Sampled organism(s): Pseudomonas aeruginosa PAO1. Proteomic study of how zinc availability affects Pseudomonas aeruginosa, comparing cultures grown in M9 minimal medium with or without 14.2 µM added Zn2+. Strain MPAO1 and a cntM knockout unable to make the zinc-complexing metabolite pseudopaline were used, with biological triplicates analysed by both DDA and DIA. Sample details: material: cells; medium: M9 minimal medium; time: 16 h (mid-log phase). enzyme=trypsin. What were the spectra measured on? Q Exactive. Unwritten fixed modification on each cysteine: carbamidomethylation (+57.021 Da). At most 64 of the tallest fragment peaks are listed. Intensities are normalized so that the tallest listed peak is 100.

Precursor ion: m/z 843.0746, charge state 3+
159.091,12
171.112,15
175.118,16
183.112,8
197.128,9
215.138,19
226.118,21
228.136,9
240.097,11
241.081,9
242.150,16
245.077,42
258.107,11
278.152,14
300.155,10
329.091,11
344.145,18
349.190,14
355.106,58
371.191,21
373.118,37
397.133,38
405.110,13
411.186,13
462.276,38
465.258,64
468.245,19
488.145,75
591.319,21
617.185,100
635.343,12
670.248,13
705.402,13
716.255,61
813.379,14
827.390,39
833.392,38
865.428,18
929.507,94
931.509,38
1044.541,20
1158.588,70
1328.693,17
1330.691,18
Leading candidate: [-17.0265]-QTCDEVLQELGINDPQLELAMK
Conf.: 99%
Error: +1.5 ppm | Backbone bonds with an ion: 12 of 21 | Taxon: Pseudomonas aeruginosa | Precursor neutral mass: 2526.202 Da
Fragment annotation: 278.152 (y2) | 349.190 (y3) | 462.276 (y4) | 591.319 (y5) | 929.507 (y8) | 465.258 (y8^2+) | 1044.541 (y9) | 1158.588 (y10) | 1328.693 (y12) | 373.118 (b3) | 488.145 (b4) | 617.185 (b5) | 716.255 (b6) | 355.106 (b3-H2O) | 171.112 (internal LG) | 226.118 (internal PQ) | 228.136 (internal IN) | 240.097 (internal QE-H2O) | 242.150 (internal LQ) | 245.077 (internal DE) | 258.107 (internal QE) | 300.155 (internal ELG) | 344.145 (internal DEV) | 371.191 (internal LQE) | 405.110 (internal CDE) | 468.245 (internal PQLE)